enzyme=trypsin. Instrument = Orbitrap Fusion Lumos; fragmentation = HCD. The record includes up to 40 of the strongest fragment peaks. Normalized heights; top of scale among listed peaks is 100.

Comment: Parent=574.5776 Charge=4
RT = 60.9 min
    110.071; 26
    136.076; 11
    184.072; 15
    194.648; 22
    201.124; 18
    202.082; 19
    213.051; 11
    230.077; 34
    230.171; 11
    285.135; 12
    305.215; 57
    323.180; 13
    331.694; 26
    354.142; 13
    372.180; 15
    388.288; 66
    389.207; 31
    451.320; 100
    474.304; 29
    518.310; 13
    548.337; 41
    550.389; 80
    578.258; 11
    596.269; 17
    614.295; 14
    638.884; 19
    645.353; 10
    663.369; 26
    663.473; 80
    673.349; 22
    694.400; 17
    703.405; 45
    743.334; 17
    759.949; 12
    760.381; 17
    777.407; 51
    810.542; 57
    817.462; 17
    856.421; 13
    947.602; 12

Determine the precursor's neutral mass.
Take the m/z, subtract 1.00728, multiply what remains by 4, and you get 2294.281 Da.

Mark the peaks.
110.07  imm H
201.12  internal LS
202.08  a2
213.05  b2-NH3
230.08  b2
285.14  internal HF
305.22  intact tag
323.18  b3-NH3++
331.69  b3++
354.14  internal SEH
389.21  b4++
451.32  y1
474.30  y5++
548.34  internal DK[+304.2071]
550.39  y2
638.88  y8++
645.35  b3-NH3
663.47  y3
694.40  y9-H2O++
703.41  y9++
759.95  y10++
760.38  b4-NH3
777.41  b4
810.54  y4
817.46  y11++
947.60  y5

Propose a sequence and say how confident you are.
NDK[+304.2071]DIELSEHFLVK[+304.2071] (99%)

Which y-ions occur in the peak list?
y1, y2, y3, y4, y5, y8, y9, y10 and y11.